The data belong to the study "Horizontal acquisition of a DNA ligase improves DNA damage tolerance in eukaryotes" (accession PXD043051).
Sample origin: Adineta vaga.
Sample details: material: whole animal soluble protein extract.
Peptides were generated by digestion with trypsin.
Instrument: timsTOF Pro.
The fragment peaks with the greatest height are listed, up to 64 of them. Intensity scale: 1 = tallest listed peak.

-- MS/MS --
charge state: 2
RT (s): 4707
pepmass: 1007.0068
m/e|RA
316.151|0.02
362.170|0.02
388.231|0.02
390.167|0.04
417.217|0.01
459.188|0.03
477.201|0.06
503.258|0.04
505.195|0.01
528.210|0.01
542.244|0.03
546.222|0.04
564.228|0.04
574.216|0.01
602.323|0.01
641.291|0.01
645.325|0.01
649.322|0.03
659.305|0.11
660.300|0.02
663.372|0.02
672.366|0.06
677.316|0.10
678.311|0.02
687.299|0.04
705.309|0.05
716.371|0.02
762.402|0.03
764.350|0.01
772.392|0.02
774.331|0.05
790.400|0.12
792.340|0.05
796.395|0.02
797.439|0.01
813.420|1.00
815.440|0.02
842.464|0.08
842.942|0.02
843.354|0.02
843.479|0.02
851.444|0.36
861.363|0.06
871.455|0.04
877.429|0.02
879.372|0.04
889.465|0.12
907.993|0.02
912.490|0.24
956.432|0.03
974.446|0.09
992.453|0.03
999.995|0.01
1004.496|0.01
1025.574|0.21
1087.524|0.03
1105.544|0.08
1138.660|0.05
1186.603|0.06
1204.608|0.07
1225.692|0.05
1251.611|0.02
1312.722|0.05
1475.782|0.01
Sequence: IGTYVEVDMYGLPADTIR (60%); alternatively none of these (40%)
Matched peaks: y8+ (842.464), y6+ (672.366), b7+ (762.402), b8+ (877.429), y11+ (1251.611), b4-H2O+ (417.217), b6-H2O+ (645.325)